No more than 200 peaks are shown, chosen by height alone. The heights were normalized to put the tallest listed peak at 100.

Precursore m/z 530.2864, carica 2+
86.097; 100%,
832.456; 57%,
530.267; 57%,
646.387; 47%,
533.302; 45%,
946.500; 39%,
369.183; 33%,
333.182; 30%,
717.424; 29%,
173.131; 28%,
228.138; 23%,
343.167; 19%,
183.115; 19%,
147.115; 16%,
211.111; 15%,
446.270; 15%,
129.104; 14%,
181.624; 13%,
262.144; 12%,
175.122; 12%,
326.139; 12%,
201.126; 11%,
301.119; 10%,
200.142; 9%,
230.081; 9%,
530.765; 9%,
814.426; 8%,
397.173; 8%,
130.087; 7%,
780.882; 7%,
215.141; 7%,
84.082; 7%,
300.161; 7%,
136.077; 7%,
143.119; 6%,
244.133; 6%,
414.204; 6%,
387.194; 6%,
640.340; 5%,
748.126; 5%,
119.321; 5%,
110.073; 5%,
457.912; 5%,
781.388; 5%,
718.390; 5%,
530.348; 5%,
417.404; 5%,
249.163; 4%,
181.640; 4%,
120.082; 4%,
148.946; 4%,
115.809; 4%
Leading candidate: LNDALSIADK
Conf.: confident, 99%
Other contenders: none
Mods: none; Molecular formula: C45H78N12O17; Error: -2.4 ppm; Matched intensity: 72%; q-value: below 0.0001; Observed mass: 1058.558 Da; Order not fixed by the main ion series: none
Fragment assignments: 84.082 (imm(K-NH3)); 86.097 (imm(L/I)); 129.104 (y1-H2O); 130.087 (y1-NH3); 147.115 (y1); 173.131 (internal-LS-CO); 183.115 (internal-LS-H2O); 200.142 (a2); 201.126 (internal-LS); 211.111 (b2-NH3); 228.138 (b2); 230.081 (internal-ND); 244.133 (y2-H2O); 262.144 (y2); 300.161 (internal-DAL); 301.119 (internal-NDA); 326.139 (b3-NH3); 333.182 (y3); 343.167 (b3); 387.194 (internal-DALS); 414.204 (b4); 446.270 (y4); 533.302 (y5); 646.387 (y6); 717.424 (y7); 832.456 (y8); 946.500 (y9)

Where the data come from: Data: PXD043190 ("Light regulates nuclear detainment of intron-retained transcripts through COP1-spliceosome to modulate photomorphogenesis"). Source organism: Arabidopsis thaliana. Sample details: genotype: DCS1 overexpression (YFP tag); treatment: immunoprecipitation bait DCS1 (YFP tag). The protease here was trypsin. The peptide ions were fragmented by HCD; the mass spectrometer was Orbitrap Fusion.